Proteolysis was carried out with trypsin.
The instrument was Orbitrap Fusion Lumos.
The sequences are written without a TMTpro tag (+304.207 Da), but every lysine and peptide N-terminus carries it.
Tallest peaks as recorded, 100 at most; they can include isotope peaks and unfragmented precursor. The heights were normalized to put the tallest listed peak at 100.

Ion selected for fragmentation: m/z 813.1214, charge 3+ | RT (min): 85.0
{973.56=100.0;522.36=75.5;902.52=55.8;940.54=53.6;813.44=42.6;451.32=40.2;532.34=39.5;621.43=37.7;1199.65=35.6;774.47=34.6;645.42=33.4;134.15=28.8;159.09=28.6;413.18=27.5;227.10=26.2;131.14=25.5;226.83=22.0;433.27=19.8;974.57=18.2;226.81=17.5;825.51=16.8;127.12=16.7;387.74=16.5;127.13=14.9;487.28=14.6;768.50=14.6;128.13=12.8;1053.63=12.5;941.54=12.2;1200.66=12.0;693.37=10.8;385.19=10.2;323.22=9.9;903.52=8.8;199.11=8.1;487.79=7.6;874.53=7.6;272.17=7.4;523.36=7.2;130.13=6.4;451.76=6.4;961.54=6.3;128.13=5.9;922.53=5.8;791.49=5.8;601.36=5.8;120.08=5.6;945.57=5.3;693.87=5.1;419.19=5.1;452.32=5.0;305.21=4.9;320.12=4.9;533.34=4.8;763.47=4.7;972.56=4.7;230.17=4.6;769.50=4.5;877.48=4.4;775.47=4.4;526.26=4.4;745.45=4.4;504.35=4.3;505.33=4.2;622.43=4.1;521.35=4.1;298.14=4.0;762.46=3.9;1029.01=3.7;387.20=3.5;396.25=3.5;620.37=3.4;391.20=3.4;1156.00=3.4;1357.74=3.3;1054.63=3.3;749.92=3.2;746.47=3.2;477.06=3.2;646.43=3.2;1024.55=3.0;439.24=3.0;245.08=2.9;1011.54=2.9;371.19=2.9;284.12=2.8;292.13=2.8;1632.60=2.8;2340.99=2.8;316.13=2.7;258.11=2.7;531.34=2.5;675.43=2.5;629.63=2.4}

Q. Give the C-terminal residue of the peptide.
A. Residue: lysine (K).

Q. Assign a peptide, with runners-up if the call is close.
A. QVLEQAPEWLNGFVAK
P(correct): 0.90

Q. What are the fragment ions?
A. 120.08 immonium F, 127.12 tag reporter, 127.13 tag reporter, 128.13 tag reporter, 128.13 tag reporter, 130.13 tag reporter, 131.14 tag reporter, 134.15 tag reporter, 159.09 immonium W, 199.11 int(PE-CO), 227.10 int(PE), 258.11 int(EQ), 298.14 int(APE), 305.21 intact tag, 371.19 int(LEQ), 413.18 int(PEW), 433.27 b1, 451.32 y1, 452.32 y1 isotope, 504.35 a2, 505.33 y2-NH3, 522.36 y2, 523.36 y2 isotope, 526.26 int(PEWL), 532.34 b2, 533.34 b2 isotope, 621.43 y3, 622.43 y3 isotope, 645.42 b3, 646.43 b3 isotope, 746.47 a4, 768.50 y4, 769.50 y4 isotope, 774.47 b4, 775.47 b4 isotope, 825.51 y5, 874.53 a5, 902.52 b5, 903.52 b5 isotope, 922.53 y6-NH3, 945.57 a6, 973.56 b6, 974.57 b6 isotope, 1199.65 b8, 1200.66 b8 isotope